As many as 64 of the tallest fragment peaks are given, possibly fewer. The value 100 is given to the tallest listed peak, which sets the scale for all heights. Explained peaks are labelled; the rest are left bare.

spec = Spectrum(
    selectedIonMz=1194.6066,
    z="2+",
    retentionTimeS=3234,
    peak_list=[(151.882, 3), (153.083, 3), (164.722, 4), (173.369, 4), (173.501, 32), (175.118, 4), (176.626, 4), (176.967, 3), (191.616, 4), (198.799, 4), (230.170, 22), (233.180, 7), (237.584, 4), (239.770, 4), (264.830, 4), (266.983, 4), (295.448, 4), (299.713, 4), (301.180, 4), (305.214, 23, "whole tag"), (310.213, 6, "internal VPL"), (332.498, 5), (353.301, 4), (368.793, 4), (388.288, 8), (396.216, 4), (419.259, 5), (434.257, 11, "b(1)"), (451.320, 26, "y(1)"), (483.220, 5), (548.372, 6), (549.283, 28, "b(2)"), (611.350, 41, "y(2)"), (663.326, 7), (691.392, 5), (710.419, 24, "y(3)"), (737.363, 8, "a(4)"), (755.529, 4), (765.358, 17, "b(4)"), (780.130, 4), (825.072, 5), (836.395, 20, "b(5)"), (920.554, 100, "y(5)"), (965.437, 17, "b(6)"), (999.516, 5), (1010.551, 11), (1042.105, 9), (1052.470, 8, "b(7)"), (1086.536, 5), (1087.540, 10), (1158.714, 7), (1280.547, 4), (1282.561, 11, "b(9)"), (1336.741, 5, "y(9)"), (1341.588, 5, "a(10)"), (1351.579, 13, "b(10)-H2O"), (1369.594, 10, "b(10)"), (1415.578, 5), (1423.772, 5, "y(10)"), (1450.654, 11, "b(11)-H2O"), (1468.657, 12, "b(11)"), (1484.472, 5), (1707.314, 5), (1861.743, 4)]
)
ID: [TMTpro]-EDSEAESTESVPLVC[Carbamidomethyl]K[TMTpro] [99%]
Calculated mass: 2387.2023 Da | Cleavages seen: 12 of 15 | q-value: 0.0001 | Protein match: Metabotropic glycine receptor (Gpr158, D4A6L0) | Position in protein: 863-878 | Protein's organism: Rattus norvegicus | Residues the ladder does not order: S3-E4, T8-E9, P12-L13

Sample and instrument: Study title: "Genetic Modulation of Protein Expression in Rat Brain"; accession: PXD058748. In terms of species, the sample is from Rattus norvegicus. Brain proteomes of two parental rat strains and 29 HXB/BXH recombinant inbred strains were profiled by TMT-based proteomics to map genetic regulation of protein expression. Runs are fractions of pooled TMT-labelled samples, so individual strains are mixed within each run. Conditions of this sample: material: whole brain. The proteins were cleaved with trypsin. Instrument used: Orbitrap Fusion. Fragmentation used: HCD.